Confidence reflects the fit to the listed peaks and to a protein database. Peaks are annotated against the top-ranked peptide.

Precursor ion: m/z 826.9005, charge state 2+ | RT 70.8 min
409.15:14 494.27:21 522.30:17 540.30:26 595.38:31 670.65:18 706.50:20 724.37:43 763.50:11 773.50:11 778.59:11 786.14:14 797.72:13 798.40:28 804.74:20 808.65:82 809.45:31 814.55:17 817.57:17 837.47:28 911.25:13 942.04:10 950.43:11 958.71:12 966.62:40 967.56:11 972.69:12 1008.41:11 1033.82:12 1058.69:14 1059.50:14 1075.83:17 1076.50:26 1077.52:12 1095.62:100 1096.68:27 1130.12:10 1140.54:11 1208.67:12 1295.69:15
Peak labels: 494.27 [y(4)]; 595.38 [y(5)]; 724.37 [y(6)]; 837.47 [y(7)]; 966.62 [y(8)]; 1095.62 [y(9)]; 1208.67 [y(10)]; 1295.69 [y(11)]; 1058.69 [b(9)]; 540.30 [b(5)-H2O]; 798.40 [b(7)-H2O]; 967.56 [y(8) 13C]; 1096.68 [y(9) 13C]
Candidate sequences:
1. EVESIEELETFAEK (near certain)
Mods: none
Calculated monoisotopic mass: 1651.7829 Da
Explained intensity: 46%
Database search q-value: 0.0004
Source protein: ATP-dependent helicase/nuclease subunit A (addA, Q18AN9)
Protein positions: 238-251
Protein's organism: Clostridioides difficile
Stretches of unproven order: E1-E3, F11-K14

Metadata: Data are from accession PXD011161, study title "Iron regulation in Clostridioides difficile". This one is from Clostridioides difficile 050-P50-2011. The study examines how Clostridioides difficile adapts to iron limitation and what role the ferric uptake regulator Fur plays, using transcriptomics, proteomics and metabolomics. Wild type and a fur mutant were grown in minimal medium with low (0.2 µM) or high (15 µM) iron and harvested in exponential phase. Sample details: material: cells (cytoplasmic proteome); genotype: wild type; treatment: high iron; dose: 15 µM iron; time: exponential growth phase; medium: Clostridium difficile minimal medium (CDMM). Proteins were subjected to digestion with trypsin. Instrument and fragmentation method: LTQ Orbitrap Elite, CID. Expect fragment mass errors of up to 0.5 m/z.